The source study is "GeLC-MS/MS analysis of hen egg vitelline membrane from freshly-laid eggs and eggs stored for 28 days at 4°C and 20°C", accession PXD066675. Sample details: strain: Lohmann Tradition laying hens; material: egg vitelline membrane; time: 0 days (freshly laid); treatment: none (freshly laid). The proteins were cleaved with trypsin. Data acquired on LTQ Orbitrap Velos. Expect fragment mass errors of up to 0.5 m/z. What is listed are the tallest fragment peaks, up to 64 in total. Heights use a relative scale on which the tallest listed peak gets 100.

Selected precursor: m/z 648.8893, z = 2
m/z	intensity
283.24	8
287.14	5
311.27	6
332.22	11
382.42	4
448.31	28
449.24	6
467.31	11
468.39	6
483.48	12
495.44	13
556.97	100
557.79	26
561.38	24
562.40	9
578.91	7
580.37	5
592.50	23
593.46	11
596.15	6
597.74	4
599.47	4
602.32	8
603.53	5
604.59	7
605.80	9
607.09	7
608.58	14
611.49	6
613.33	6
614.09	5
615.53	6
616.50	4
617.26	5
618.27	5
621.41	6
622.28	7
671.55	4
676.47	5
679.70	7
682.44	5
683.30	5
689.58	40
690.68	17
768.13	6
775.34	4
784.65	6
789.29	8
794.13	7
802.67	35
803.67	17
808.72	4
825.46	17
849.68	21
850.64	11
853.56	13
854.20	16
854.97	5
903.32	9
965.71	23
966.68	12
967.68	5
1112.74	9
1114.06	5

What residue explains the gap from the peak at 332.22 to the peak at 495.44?
For a gap of 163.22, the match is tyrosine (Y), with residue mass 163.06.

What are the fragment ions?
448.31 is y4+ | 561.38 is y5+ | 689.58 is y6+ | 802.67 is y7+ | 965.71 is y8+ | 483.48 is y8++ | 1112.74 is y9+ | 556.97 is y9++ | 592.50 is y10++ | 332.22 is b3+ | 495.44 is b4+ | 608.58 is b5+ | 849.68 is b7+ | 671.55 is y6-H2O+ | 784.65 is y7-H2O+ | 467.31 is a4+ | 449.24 is y4+ M+1 | 562.40 is y5+ M+1 | 690.68 is y6+ M+1 | 803.67 is y7+ M+1 | 850.64 is b7+ M+1 | 966.68 is y8+ M+1

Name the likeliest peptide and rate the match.
1. LAFYIKLPFGK 0.99